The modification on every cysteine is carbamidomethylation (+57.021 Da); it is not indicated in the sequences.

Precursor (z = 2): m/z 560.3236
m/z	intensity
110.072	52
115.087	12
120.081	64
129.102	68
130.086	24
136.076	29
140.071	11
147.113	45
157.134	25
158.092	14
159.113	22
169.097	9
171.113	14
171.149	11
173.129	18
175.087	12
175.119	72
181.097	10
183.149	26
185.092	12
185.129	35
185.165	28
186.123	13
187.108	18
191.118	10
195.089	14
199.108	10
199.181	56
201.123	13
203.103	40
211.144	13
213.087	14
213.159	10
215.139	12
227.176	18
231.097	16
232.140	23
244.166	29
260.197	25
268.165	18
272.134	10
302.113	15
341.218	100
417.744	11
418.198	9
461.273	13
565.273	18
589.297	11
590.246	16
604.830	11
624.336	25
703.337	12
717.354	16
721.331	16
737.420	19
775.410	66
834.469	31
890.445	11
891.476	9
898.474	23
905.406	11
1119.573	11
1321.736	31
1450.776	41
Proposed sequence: IATPLYTGGVK
How sure: 99%
Mods: none | Chemical formula: C52H86N12O15 | Mass error: -0.8 ppm | Observed mass: 1118.633 Da
Marked peaks: 129.10 [y1-H2O], 130.09 [y1-NH3], 136.08 [imm. Y], 147.11 [y1], 157.13 [a2], 185.13 [b2], 268.17 [b3-H2O], 417.74 [y8^2], 461.27 [y5], 624.34 [y6], 737.42 [y7], 834.47 [y8]

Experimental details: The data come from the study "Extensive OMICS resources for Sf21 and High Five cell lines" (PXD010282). Organisms in this study: Spodoptera frugiperda and Trichoplusia ni. Proteogenomic resource study building genome assemblies and gene predictions for the insect cell lines Sf21 (Spodoptera frugiperda) and High Five (Trichoplusia ni). Deep proteomes of each cell line were acquired to validate predicted genes; there is no experimental treatment. Experimental condition: strain: Sf21; material: cells; extract: tryptic peptides, high pH reversed-phase prefractionated; method: MaxQuant Andromeda peak list, HCD FTMS. The proteins were cleaved with trypsin. Where isotope peaks gave a fragment's charge, it was converted to its singly charged m/z.